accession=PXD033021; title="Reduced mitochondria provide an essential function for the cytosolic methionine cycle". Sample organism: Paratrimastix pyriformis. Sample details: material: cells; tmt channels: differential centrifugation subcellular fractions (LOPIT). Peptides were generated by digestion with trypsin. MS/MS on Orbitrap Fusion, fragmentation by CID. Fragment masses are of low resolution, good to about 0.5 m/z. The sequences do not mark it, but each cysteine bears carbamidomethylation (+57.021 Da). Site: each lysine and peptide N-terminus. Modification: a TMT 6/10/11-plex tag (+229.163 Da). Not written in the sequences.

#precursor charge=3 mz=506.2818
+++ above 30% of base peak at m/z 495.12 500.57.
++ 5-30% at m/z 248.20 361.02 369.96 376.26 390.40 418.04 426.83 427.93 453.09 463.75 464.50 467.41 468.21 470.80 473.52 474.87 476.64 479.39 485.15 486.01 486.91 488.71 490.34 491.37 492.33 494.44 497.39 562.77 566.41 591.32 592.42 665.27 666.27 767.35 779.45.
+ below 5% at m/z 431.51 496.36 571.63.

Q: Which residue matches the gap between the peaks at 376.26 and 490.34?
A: Taking the difference yields 114.08, in agreement with asparagine (N), residue mass 114.04.

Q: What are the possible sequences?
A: {"HGAAVNM[Oxidation]TNK": "99%"}

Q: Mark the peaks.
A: 376.26 = y1 | 490.34 = y2 | 591.32 = y3 | 369.96 = y4++ | 426.83 = y5++ | 476.64 = y6++ | 495.12 = b3 | 248.20 = b3++ | 566.41 = b4 | 665.27 = b5 | 779.45 = b6 | 390.40 = b6++ | 463.75 = b7++ | 500.57 = p-H2O+++ | 491.37 = y2 isotope | 592.42 = y3 isotope | 666.27 = b5 isotope

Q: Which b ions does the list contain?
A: b3, b4, b5, b6 and b7.